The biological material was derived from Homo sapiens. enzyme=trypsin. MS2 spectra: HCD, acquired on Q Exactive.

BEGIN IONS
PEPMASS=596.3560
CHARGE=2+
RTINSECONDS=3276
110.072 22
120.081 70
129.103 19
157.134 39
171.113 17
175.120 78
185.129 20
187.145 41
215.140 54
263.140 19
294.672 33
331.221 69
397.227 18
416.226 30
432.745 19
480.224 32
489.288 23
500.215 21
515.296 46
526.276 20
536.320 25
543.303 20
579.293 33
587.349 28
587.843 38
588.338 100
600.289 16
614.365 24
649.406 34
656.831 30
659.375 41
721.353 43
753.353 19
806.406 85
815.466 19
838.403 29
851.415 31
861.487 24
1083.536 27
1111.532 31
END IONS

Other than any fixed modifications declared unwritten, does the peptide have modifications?
No modifications to list.

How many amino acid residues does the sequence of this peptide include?
10 residues.

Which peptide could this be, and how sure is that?
1. TLIAHLPDRR: secure

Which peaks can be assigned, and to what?
175.120 (y1), 331.221 (y2), 215.140 (b2), 187.145 (a2), 587.843 (prec-NH3^2+), 649.406 (b6), 587.349 (prec-H2O^2+), 536.320 (b5), 861.487 (b8), 489.288 (y8^2+), 110.072 (imm H), 526.276 (y4-NH3), 543.303 (y4), 432.745 (y7^2+), 397.227 (y6^2+)

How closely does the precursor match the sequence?
The mass error is +7.6 ppm, as the calculated m/z is 596.3515.

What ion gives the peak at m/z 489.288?
The annotation at m/z 489.288 is y8^2+, which stands for the last 8 residues (IAHLPDRR), charge 2+.

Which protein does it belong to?
Phosphoenolpyruvate carboxykinase, cytosolic [GTP] (PCK1, P35558), residues 217 to 226.